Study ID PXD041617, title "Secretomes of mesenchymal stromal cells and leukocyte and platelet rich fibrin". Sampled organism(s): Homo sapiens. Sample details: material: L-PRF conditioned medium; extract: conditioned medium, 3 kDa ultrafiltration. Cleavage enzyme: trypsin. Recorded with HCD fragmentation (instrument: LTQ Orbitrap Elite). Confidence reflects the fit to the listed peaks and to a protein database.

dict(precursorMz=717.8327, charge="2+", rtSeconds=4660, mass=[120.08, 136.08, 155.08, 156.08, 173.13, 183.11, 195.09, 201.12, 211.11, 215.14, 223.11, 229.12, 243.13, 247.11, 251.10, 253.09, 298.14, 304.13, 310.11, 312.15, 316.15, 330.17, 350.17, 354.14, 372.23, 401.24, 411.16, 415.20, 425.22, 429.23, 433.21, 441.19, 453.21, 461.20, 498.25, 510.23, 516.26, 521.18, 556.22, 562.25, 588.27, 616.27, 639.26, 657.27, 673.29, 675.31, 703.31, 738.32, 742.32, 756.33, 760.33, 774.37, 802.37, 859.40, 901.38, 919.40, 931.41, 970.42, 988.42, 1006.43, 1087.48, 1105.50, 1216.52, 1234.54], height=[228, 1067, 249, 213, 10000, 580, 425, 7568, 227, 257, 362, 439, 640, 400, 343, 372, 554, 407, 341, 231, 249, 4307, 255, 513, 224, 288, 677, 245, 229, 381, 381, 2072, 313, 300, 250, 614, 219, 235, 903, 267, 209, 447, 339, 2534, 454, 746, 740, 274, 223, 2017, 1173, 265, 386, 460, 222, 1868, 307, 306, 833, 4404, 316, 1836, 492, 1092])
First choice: SLEVSYVTDHGPM
Probability: 99%
Runners-up: none
Modified residues: none
Molecular formula: C62H95N15O22S
Calculated monoisotopic mass: 1433.6497 Da
Mass error: +0.8 ppm
Cleavages seen: 10 of 12
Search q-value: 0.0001
Residues whose order the peaks leave open: S1-L2, P12-M13
Matched peaks: Imm-Y at 136.08, int. GP at 155.08, a2 at 173.13, b2-H2O at 183.11, int. HG at 195.09, b2 at 201.12, int. EV-H2O at 211.11, int. LE-CO at 215.14, int. SY-CO at 223.11, int. EV at 229.12, int. LE at 243.13, y2 at 247.11, int. SY at 251.10, int. DH at 253.09, int. EVS-H2O at 298.14, y3 at 304.13, int. DHG at 310.11, b3-H2O at 312.15, int. EVS at 316.15, b3 at 330.17, int. VSY at 350.17, int. TDH at 354.14, a4 at 401.24, int. TDHG at 411.16, b4 at 429.23, y4 at 441.19, int. VTDH at 453.21, b5-H2O at 498.25, b5 at 516.26, y5 at 556.22, y6-H2O at 639.26, y6 at 657.27, y7-H2O at 738.32, y7 at 756.33, y8-H2O at 901.38, y8 at 919.40, y9-H2O at 988.42, y9 at 1006.43, y10-H2O at 1087.48, y10 at 1105.50, y11-H2O at 1216.52, y11 at 1234.54